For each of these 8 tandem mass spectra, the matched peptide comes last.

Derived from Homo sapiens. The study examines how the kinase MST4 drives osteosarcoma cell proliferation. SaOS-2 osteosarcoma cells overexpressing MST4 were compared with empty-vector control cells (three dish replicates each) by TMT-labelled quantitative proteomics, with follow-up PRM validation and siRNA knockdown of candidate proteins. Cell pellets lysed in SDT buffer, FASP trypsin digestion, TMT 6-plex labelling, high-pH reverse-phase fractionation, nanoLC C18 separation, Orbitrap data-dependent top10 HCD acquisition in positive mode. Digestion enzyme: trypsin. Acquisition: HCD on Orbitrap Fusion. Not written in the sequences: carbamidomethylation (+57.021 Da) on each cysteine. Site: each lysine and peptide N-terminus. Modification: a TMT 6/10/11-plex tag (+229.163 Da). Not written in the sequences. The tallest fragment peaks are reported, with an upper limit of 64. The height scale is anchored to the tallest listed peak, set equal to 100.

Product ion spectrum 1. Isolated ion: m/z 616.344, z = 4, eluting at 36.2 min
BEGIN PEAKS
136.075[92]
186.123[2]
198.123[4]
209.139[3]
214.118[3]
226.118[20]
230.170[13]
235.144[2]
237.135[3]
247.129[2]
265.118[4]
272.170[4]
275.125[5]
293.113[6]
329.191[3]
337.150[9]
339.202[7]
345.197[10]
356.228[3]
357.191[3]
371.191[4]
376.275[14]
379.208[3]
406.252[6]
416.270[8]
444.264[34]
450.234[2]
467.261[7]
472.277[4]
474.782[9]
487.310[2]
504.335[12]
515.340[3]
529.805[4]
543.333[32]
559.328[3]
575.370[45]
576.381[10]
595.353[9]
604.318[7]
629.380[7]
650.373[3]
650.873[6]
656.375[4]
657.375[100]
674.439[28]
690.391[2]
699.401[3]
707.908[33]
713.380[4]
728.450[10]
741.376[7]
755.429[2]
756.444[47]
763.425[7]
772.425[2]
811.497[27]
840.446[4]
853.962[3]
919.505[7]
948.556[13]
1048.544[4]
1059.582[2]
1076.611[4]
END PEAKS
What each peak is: immonium Y at 136.075 | internal VN-CO at 186.123 | internal PQ-CO at 198.123 | internal HV-CO at 209.139 | internal VN at 214.118 | internal PQ at 226.118 | cleaved tag at 230.170 | internal HV at 237.135 | internal HH-CO at 247.129 | internal YE-CO at 265.118 | internal HH at 275.125 | internal YE at 293.113 | internal PQL at 339.202 | b1 at 345.197 | y1 at 376.275 | internal LQH at 379.208 | y5++ at 406.252 | a2 at 416.270 | b2 at 444.264 | internal PQLQ at 467.261 | y10+++ at 472.277 | y6++ at 474.782 | y2-NH3 at 487.310 | y2 at 504.335 | a3 at 515.340 | b3 at 543.333 | y3 at 575.370 | y8++ at 595.353 | internal PQLQH at 604.318 | a4 at 629.380 | y9-NH3++ at 650.873 | b4 at 657.375 | y4 at 674.439 | y10-NH3++ at 699.401 | y10++ at 707.908 | a5 at 728.450 | internal PQLQHH at 741.376 | b5 at 756.444 | y11-H2O++ at 763.425 | y11++ at 772.425 | y5 at 811.497 | y12++ at 853.962 | b6 at 919.505 | y6 at 948.556 | b7 at 1048.544 | y16++ at 1059.582 | y7 at 1076.611
Possible identities: {"DVVNVYEPQLQHHVAQK": "99%"}
Mods: only the fixed ones
Molecular formula: C105[13C]8H178N28[15N]2O31
Backbone bonds with an ion: 15 of 16
Source protein: UDP-N-acetylhexosamine pyrophosphorylase (UAP1, Q16222)
Organism: Homo sapiens

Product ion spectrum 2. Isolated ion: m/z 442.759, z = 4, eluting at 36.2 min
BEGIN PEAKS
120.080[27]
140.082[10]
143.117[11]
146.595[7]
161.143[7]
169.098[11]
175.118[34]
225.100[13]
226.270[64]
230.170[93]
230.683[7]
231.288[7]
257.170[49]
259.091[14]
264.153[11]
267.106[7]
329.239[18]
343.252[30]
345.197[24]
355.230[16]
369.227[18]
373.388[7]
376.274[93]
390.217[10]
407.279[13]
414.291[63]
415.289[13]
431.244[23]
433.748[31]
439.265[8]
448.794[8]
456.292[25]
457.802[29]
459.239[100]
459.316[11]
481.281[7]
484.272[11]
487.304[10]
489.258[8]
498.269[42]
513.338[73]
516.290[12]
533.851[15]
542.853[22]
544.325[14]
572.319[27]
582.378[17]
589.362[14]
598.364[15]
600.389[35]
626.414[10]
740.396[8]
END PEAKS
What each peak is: immonium F at 120.080 | cleaved tag at 230.170 | y2++ at 257.170 | internal EE at 259.091 | internal HE at 267.106 | b1 at 343.252 | b5++ at 369.227 | y1 at 376.274 | y7+++ at 390.217 | b2 at 414.291 | b6++ at 433.748 | b7++ at 498.269 | y6++ at 516.290 | b4-H2O at 582.378 | b4 at 600.389 | y3 at 626.414
Possible identities: {"LAVSHEEFLHK": "99%"}
Mods: only the fixed ones
Molecular formula: C76[13C]8H132N18[15N]2O21
Backbone bonds with an ion: 9 of 10
Source protein: Dystonin (DST, Q03001)
Organism: Homo sapiens

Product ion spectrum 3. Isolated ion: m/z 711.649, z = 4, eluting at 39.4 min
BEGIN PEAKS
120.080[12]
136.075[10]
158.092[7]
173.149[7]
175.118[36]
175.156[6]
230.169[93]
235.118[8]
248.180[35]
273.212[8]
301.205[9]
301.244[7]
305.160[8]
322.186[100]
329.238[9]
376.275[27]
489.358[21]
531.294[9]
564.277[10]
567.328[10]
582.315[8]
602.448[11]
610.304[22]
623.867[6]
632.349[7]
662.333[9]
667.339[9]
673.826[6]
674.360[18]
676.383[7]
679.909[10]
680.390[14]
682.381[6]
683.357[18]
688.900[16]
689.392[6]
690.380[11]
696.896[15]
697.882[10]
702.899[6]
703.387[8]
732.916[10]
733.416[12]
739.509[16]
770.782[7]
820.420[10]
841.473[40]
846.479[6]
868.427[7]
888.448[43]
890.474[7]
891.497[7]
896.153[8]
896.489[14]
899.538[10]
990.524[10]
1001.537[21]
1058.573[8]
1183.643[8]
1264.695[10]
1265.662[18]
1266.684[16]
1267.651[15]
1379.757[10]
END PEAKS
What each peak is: immonium F at 120.080 | immonium Y at 136.075 | y1-NH3 at 158.092 | y1 at 175.118 | cleaved tag at 230.169 | a1 at 273.212 | b1 at 301.205 | y2-NH3 at 305.160 | y2 at 322.186 | b3 at 531.294 | b4 at 632.349 | y9++ at 690.380 | b10++ at 732.916 | b10++ isotope at 733.416 | b15+++ at 770.782 | b6 at 820.420 | b17+++ at 841.473 | y8-H2O at 1264.695 | y8-NH3 at 1265.662 | y9 at 1379.757
Possible identities: {"ATETTSLSSKPEYVKPDFR": "90%"}
Mods: only the fixed ones
Molecular formula: C119[13C]12H210N27[15N]3O39
Backbone bonds with an ion: 8 of 18
Source protein: Centrosomal protein of 192 kDa (CEP192, Q8TEP8)
Organism: Homo sapiens

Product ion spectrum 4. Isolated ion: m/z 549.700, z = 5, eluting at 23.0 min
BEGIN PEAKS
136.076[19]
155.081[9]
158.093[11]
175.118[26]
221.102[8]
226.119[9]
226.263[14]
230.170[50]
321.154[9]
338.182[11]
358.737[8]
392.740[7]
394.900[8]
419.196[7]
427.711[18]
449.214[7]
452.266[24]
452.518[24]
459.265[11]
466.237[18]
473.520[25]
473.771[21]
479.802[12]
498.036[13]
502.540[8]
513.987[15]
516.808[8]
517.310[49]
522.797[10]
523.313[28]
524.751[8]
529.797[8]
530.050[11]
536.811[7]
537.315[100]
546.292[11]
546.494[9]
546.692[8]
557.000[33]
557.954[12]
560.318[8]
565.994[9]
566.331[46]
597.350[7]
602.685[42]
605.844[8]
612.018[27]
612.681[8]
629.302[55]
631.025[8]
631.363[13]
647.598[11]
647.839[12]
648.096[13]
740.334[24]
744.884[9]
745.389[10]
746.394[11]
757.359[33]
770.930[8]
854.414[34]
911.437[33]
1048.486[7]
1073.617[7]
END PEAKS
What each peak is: immonium Y at 136.076 | internal GP at 155.081 | y1-NH3 at 158.093 | y1 at 175.118 | internal PQ at 226.119 | cleaved tag at 230.170 | y2-NH3 at 321.154 | y2 at 338.182 | b2++ at 358.737 | y6-NH3++ at 419.196 | y6++ at 427.711 | y3-NH3 at 449.214 | y3 at 466.237 | b4++ at 479.802 | b7+++ at 523.313 | y8++ at 524.751 | b5++ at 537.315 | p-NH3^5 at 546.292 | p-NH3^5 isotope at 546.494 | p-NH3^5 2nd isotope at 546.692 | y11+++ at 557.954 | b8+++ at 566.331 | b6++ at 605.844 | b9+++ at 612.018 | y4 at 629.302 | b10+++ at 631.025 | b10+++ isotope at 631.363 | y5-NH3 at 740.334 | y5 at 757.359 | y6 at 854.414 | y7 at 911.437 | y8 at 1048.486 | b5 at 1073.617
Possible identities: {"EKLEDHKEHGPQYQYR": "99%"}
Mods: only the fixed ones
Molecular formula: C114[13C]12H193N30[15N]3O35
Backbone bonds with an ion: 13 of 15
Source protein: Signal-induced proliferation-associated 1-like protein 3 (SIPA1L3, O60292)
Organism: Homo sapiens

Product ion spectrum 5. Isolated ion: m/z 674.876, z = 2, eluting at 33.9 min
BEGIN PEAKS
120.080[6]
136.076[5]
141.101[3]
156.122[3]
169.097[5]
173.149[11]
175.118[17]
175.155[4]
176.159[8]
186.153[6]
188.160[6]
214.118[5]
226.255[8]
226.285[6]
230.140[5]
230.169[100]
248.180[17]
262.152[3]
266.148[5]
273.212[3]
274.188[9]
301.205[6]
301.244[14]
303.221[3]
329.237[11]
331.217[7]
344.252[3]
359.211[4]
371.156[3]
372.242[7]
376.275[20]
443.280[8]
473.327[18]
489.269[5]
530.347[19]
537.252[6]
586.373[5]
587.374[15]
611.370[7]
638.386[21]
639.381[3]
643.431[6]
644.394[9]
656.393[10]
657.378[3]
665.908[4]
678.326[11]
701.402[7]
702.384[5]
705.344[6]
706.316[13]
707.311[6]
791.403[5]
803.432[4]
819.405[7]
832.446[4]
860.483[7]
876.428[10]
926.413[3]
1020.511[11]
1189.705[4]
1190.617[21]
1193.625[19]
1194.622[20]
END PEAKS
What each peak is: cleaved tag at 230.169 | a1 at 301.244 | b1 at 329.237 | y1 at 376.275 | y2 at 473.327 | b2 at 489.269 | y3 at 530.347 | y4 at 643.431 | a4 at 678.326 | b4 at 706.316 | a5 at 791.403 | b5 at 819.405 | y6 at 860.483 | b6 at 876.428 | y7 at 1020.511
Possible identities: {"VCGCLGPK": "99%"}
Mods: only the fixed ones
Molecular formula: C52[13C]8H103N13[15N]2O15S2
Backbone bonds with an ion: 6 of 7
Source protein: Programmed cell death protein 2 (PDCD2, Q16342)
Organism: Homo sapiens

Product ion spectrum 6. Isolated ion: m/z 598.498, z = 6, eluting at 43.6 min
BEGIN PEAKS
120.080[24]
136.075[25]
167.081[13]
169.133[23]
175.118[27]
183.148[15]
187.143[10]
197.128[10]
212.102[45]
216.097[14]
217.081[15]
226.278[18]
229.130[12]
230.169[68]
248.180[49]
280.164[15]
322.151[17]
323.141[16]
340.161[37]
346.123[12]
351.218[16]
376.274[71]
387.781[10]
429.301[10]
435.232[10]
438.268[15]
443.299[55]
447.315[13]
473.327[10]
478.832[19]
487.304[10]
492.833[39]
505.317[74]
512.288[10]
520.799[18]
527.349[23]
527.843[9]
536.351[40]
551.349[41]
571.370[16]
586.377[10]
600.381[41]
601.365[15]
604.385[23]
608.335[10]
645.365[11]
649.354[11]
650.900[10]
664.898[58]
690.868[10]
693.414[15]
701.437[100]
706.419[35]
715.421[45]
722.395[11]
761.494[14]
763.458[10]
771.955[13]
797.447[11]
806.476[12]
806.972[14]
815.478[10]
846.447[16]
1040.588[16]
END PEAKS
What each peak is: internal PV-CO at 169.133 | internal PV at 197.128 | internal PN at 212.102 | internal SQ at 216.097 | internal SE at 217.081 | cleaved tag at 230.169 | internal PNQ at 340.161 | internal SEE at 346.123 | y4++ at 351.218 | y1 at 376.274 | b4++ at 443.299 | y2-H2O at 487.304 | b5++ at 492.833 | y2 at 505.317 | y7-NH3++ at 512.288 | y7++ at 520.799 | b6-H2O++ at 527.349 | b6++ at 536.351 | y3-H2O at 586.377 | b7++ at 600.381 | y3 at 604.385 | b8++ at 664.898 | y4 at 701.437 | b9-H2O++ at 706.419 | b9++ at 715.421 | b10-NH3++ at 763.458 | b10++ at 771.955 | b11-H2O++ at 806.476 | b11-NH3++ at 806.972 | b11++ at 815.478 | y7 at 1040.588
Possible identities: {"LKGQVSQETLSEEASSQATLPNQPVEK": "99%"}
Mods: only the fixed ones
Molecular formula: C146[13C]12H264N37[15N]3O53
Backbone bonds with an ion: 13 of 26
Source protein: Fanconi anemia group I protein (FANCI, Q9NVI1)
Organism: Homo sapiens

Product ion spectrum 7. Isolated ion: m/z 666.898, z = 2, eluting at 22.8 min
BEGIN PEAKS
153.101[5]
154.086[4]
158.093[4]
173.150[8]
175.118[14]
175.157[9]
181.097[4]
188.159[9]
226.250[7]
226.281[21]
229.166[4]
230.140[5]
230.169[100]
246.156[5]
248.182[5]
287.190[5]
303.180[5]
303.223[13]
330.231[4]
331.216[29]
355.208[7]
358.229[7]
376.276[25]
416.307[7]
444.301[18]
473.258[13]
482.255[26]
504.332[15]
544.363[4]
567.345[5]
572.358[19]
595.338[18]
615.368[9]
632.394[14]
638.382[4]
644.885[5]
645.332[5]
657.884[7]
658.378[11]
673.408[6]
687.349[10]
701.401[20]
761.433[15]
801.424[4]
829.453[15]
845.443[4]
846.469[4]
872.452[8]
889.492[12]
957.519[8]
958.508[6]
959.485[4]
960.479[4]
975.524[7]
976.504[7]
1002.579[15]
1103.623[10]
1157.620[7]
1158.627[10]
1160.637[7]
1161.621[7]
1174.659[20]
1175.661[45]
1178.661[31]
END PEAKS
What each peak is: cleaved tag at 230.169 | a1 at 303.223 | b1 at 331.216 | y1 at 376.276 | a2 at 416.307 | b2 at 444.301 | y2 at 504.332 | a3 at 544.363 | b3 at 572.358 | y3-NH3 at 615.368 | y3 at 632.394 | p-H2O++ at 657.884 | p-NH3++ at 658.378 | a4 at 673.408 | b4 at 701.401 | y4 at 761.433 | b5 at 829.453 | y5 at 889.492 | b6 at 957.519 | y6 at 1002.579
Possible identities: {"TLQEQQK": "99%"}
Mods: only the fixed ones
Molecular formula: C52[13C]8H103N13[15N]2O18
Backbone bonds with an ion: 6 of 6
Source protein: Tetratricopeptide repeat protein 33 (TTC33, Q6PID6)
Organism: Homo sapiens

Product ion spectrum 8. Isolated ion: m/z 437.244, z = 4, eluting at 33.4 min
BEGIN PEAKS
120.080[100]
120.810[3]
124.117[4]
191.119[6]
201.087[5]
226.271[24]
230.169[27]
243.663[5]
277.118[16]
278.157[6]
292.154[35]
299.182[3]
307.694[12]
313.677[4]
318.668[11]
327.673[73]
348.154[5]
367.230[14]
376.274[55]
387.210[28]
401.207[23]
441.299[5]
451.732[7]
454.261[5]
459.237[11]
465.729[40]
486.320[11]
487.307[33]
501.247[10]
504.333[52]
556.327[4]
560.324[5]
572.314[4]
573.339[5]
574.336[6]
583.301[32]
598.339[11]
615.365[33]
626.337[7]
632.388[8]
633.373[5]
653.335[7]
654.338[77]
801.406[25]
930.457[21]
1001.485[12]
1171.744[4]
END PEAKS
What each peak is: immonium F at 120.080 | internal EA at 201.087 | cleaved tag at 230.169 | internal FE at 277.118 | b3++ at 292.154 | b4-H2O++ at 318.668 | b4++ at 327.673 | internal EAF at 348.154 | b1 at 367.230 | y1 at 376.274 | b5++ at 401.207 | b2 at 454.261 | b6++ at 465.729 | y2-H2O at 486.320 | y2-NH3 at 487.307 | b7++ at 501.247 | y2 at 504.333 | b3 at 583.301 | y3-NH3 at 615.365 | y3 at 632.388 | b4 at 654.338 | b5 at 801.406 | b6 at 930.457 | b7 at 1001.485
Possible identities: {"HSEAFEALQQK": "99%"}
Mods: only the fixed ones
Molecular formula: C72[13C]8H126N18[15N]2O23
Backbone bonds with an ion: 10 of 10
Source protein: Cytoskeleton-associated protein 4 (CKAP4, Q07065)
Organism: Homo sapiens